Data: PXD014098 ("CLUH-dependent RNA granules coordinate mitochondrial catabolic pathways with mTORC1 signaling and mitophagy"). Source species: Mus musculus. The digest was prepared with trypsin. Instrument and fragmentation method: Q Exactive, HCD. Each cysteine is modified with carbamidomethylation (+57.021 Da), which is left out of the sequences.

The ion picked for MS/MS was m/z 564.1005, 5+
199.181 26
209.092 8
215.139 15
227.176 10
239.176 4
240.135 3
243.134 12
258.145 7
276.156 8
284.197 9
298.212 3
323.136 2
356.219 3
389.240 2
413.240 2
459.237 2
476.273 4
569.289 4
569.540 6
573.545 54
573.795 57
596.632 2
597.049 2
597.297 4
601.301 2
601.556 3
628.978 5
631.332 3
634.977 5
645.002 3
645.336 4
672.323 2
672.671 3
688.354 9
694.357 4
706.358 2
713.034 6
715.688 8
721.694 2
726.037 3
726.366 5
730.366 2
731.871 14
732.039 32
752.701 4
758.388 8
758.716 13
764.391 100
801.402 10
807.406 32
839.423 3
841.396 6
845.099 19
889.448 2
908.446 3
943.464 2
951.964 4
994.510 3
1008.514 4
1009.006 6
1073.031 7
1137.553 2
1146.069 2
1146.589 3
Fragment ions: y_2 +EK = 276.16, y_3 +I = 389.24, y_4 +S = 476.27, y_10++ = 631.33, y_11++ +N = 688.35, y_11+++ = 459.24, y_12++ +S = 731.87, y_16+++ = 645.00, y_18+++ +GF = 713.03, y_19+++ +G = 732.04, y_20+++ +P = 764.39, y_21+++ +E = 807.41, y_22+++ +I = 845.10, b_3 +VAI = 284.20, y_2-H2O = 258.15, internal II-CO = 199.18, internal IE-CO = 215.14, internal II = 227.18, internal IE = 243.13, internal AII = 298.21, internal IIE = 356.22, y_16+++ iso1 = 645.34
Likeliest peptide: VAIIEPGGFRTNVSNYERLSHSIEK, 0.99
Mods: none
Molecular formula: C124H198N36O39
Calculated mass: 2815.4617 Da
Bonds covered: 12 of 24
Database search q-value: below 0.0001
Residues whose order the peaks leave open: V1-I3, G8-F9, R10-V13, Y16-H21, E24-K25